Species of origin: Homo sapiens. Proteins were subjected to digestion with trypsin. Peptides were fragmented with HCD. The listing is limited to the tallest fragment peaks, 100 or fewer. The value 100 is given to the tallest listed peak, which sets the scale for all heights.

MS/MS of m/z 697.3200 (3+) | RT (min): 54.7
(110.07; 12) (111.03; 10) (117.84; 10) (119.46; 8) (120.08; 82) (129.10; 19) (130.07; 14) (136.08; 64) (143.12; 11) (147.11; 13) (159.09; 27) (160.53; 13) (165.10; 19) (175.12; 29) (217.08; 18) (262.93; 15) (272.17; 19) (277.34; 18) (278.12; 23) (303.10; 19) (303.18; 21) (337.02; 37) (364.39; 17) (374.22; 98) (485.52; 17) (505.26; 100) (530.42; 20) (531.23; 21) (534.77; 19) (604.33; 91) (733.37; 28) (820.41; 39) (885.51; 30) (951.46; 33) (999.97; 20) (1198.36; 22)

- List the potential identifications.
  YNLGDYNGEIMSEVMAQR
Confidence: confident
Other contenders: none

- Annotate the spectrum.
  * 175.12 = y1
* 303.18 = y2
* 374.22 = y3
* 505.26 = y4
* 604.33 = y5
* 733.37 = y6
* 820.41 = y7
* 278.12 = b2
* 217.08 = internal-SE
* 136.08 = imm. Y

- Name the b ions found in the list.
  b2.

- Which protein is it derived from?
  Enhancer of polycomb homolog 1 (EPC1, Q9H2F5), residues 273 to 290.

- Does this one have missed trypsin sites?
  There are none.

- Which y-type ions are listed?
  y1, y2, y3, y4, y5, y6 and y7.